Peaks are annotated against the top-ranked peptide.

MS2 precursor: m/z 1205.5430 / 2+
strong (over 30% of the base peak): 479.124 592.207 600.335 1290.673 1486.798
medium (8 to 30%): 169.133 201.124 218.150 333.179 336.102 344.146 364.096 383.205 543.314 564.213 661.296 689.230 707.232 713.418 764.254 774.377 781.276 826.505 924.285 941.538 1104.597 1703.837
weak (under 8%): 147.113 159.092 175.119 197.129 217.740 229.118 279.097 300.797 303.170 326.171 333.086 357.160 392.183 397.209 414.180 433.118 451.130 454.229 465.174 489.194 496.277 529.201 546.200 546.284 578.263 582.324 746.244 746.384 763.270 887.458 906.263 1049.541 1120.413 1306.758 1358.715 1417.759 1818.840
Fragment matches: 147.113 -> y1, 159.092 -> imm(W), 169.133 -> internal PV-CO, 197.129 -> internal PV, 201.124 -> y2-NH3, 218.150 -> y2, 229.118 -> internal DL, 279.097 -> internal YD, 326.171 -> internal PLD, 333.086 -> internal DGC(cam), 333.179 -> y3, 336.102 -> a3, 344.146 -> internal DLD, 357.160 -> internal C(cam)PV, 364.096 -> b3, 383.205 -> internal PVW, 392.183 -> internal YDL, 397.209 -> internal PLDA, 414.180 -> internal GC(cam)PV, 451.130 -> a4, 465.174 -> internal WYD, 479.124 -> b4, 543.314 -> y5, 564.213 -> a5, 578.263 -> internal WYDI, 582.324 -> y6-H2O, 592.207 -> b5, 600.335 -> y6, 661.296 -> internal PVWYD, 689.230 -> b6-H2O, 707.232 -> b6, 713.418 -> y7, 746.244 -> b7-H2O, 764.254 -> b7, 826.505 -> y8, 924.285 -> b8, 941.538 -> y9, 1104.597 -> y10, 1120.413 -> b10, 1290.673 -> y11, 1486.798 -> y13, 1703.837 -> y15
Suggested sequence: C(pyrocam)GYDLDGC(cam)PVWYDIIGPLDAK
Confidence: 70%

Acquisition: Origin (species): Rattus norvegicus. The enzyme used for digestion was trypsin. Instrument = Q Exactive; fragmentation = HCD.